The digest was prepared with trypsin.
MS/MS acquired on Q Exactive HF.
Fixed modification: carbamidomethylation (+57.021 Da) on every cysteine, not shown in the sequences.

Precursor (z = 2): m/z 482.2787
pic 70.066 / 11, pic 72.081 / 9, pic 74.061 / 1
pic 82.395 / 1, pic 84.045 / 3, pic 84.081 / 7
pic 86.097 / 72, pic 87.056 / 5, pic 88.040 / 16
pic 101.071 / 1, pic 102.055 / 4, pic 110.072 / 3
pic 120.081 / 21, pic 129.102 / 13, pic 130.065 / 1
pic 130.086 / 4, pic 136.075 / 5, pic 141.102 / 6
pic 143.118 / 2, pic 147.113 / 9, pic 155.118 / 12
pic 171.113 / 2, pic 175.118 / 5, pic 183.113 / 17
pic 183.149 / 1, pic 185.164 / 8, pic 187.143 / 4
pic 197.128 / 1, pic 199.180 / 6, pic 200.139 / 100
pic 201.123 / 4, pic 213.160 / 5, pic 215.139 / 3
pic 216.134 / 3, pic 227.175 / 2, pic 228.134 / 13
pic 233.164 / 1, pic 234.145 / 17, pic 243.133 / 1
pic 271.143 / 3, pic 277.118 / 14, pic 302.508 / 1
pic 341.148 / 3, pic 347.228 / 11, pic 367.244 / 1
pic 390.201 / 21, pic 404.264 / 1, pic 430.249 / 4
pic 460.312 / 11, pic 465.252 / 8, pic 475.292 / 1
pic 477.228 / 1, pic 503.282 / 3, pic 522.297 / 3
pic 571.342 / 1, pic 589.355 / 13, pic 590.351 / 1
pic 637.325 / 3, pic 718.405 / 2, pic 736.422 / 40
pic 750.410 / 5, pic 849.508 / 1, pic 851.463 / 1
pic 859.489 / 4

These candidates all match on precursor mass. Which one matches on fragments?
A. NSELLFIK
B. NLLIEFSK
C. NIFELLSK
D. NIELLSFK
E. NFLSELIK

Selected: C, NIFELLSK. b and y ions matched: 2 for A, 5 for B, 8 for C, 4 for D and 3 for E.

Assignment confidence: 0.99
Ions assigned: [(147.11, "y1"), (234.15, "y2"), (347.23, "y3"), (460.31, "y4"), (589.36, "y5"), (736.42, "y6"), (849.51, "y7"), (228.13, "b2"), (129.10, "y1-H2O"), (130.09, "y1-NH3"), (216.13, "y2-H2O"), (571.34, "y5-H2O"), (87.06, "a1"), (200.14, "a2"), (183.11, "int LS-H2O"), (199.18, "int LL-CO"), (201.12, "int LS"), (215.14, "int EL-CO"), (227.18, "int LL"), (243.13, "int EL"), (277.12, "int FE"), (390.20, "int IFE"), (503.28, "int IFEL"), (84.05, "immonium E-H2O"), (84.08, "immonium K-NH3"), (86.10, "immonium L/I"), (102.06, "immonium E"), (120.08, "immonium F")]